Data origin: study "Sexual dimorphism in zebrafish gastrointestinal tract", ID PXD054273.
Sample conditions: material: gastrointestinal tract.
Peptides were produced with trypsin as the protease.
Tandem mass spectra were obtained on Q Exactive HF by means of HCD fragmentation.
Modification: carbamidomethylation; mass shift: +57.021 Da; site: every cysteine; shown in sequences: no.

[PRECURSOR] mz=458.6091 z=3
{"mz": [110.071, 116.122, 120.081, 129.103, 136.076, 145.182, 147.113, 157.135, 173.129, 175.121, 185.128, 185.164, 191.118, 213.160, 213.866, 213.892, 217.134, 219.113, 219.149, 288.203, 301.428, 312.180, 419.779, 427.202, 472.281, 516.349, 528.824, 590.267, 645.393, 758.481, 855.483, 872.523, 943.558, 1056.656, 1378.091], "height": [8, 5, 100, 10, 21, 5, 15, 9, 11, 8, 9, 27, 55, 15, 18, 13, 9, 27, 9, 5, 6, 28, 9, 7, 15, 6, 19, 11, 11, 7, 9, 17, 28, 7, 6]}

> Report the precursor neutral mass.
First m/z − 1.00728, then × 3: 1372.805 Da.

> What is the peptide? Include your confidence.
* AFVLANLEQLKK (very strong)

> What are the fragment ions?
120.08 immonium F, 191.12 a2, 943.56 y8, 219.11 b2, 185.16 internal VL-28, 528.82 y9^2, 872.52 y7, 213.16 internal VL, 472.28 y8^2, 147.11 y1, 645.39 y5, 129.10 y1-18, 185.13 internal LA, 157.14 internal LA-28, 855.48 y7-17, 758.48 y6, 516.35 y4